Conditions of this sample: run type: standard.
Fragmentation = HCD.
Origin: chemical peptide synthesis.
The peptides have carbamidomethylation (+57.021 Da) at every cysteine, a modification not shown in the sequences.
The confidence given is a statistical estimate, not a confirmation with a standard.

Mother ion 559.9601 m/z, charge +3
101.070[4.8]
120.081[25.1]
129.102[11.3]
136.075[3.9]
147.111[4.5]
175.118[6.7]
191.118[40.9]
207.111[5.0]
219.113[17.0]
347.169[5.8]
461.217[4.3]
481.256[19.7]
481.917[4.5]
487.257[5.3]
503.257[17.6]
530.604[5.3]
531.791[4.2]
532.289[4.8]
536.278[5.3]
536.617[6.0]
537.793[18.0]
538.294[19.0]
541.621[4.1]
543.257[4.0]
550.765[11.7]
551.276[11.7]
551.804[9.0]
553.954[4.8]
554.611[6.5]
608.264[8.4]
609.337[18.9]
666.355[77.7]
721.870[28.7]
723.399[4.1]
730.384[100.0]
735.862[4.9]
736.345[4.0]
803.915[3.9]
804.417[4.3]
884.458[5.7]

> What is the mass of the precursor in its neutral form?
1676.858 Da, obtained as 3 × (m/z − 1.00728).

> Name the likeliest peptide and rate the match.
AFQNVLRIQCLCR (secure, 99%)

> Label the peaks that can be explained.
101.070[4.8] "Q immonium"
120.081[25.1] "F immonium"
129.102[11.3] "?"
136.075[3.9] "?"
147.111[4.5] "?"
175.118[6.7] "y1"
191.118[40.9] "a2"
207.111[5.0] "?"
219.113[17.0] "b2"
347.169[5.8] "b3"
461.217[4.3] "b4"
481.256[19.7] "?"
481.917[4.5] "?"
487.257[5.3] "y11+++"
503.257[17.6] "y7++"
530.604[5.3] "?"
531.791[4.2] "?"
532.289[4.8] "?"
536.278[5.3] "y12+++"
536.617[6.0] "y12+++ isotope"
537.793[18.0] "?"
538.294[19.0] "?"
541.621[4.1] "?"
543.257[4.0] "b5-NH3"
550.765[11.7] "?"
551.276[11.7] "y8-NH3++"
551.804[9.0] "?"
553.954[4.8] "prec-H2O+++"
554.611[6.5] "?"
608.264[8.4] "y4"
609.337[18.9] "y9++"
666.355[77.7] "y10++"
721.870[28.7] "y11-NH3++"
723.399[4.1] "?"
730.384[100.0] "y11++"
735.862[4.9] "?"
736.345[4.0] "?"
803.915[3.9] "y12++"
804.417[4.3] "y12++ isotope"
884.458[5.7] "?"